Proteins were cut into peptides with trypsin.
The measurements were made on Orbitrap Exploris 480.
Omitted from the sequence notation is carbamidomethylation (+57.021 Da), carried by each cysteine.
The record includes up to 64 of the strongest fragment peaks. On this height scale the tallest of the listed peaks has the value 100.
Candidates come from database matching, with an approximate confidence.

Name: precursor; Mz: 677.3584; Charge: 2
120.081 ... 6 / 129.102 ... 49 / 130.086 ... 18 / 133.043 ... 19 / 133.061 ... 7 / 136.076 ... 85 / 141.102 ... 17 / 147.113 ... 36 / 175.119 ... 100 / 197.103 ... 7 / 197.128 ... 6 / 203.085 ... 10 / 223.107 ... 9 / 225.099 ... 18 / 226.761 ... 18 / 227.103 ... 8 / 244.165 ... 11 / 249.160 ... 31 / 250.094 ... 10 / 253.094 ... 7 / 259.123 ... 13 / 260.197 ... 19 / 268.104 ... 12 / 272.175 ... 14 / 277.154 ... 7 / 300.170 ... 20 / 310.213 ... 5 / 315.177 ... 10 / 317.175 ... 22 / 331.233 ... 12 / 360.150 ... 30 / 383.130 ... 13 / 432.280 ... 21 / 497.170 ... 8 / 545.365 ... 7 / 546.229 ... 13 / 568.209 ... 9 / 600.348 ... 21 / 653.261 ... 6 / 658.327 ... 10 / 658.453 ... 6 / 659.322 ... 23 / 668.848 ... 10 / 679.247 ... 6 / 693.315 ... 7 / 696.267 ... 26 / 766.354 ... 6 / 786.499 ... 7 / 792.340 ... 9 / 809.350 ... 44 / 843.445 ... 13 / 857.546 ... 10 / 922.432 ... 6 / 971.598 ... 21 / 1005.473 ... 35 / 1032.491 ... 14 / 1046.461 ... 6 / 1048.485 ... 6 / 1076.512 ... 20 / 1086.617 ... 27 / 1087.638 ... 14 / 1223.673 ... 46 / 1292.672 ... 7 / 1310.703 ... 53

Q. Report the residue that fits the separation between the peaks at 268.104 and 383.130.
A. The match is aspartate (D): gap 115.026, residue mass 115.027.

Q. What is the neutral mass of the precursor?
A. 1352.702 Da = 2 × (m/z − 1.00728).

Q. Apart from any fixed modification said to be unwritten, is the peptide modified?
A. Yes, the peptide is modified: carbamylation on the N-terminus.

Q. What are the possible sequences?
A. [Carbamyl]-SHDNAQLLTAIK (strong, 90%)

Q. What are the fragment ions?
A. 129.10 (y1-18), 130.09 (y1-17), 147.11 (y1), 250.09 (b2-18), 260.20 (y2), 268.10 (b2), 331.23 (y3), 383.13 (b3), 432.28 (y4), 497.17 (b4), 545.37 (y5), 568.21 (b5), 658.45 (y6), 668.85 (precursor-17^2), 679.25 (b6-17), 696.27 (b6), 786.50 (y7), 809.35 (b7), 857.55 (y8), 922.43 (b8), 1005.47 (b9-18), 1076.51 (b10-18), 1086.62 (y10), 1223.67 (y11)

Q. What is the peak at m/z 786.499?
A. The peak at m/z 786.499 comes from y7, that is, the last 7 residues (QLLTAIK), charge 1+.

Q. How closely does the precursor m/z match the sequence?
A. Calculation gives m/z 677.3597, hence an error of -1.9 ppm.

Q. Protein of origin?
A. Snake venom metalloproteinase (A0A1L8D5W6, Bothrops atrox), residues 285 to 296; it is shared, with other genes numbering 3.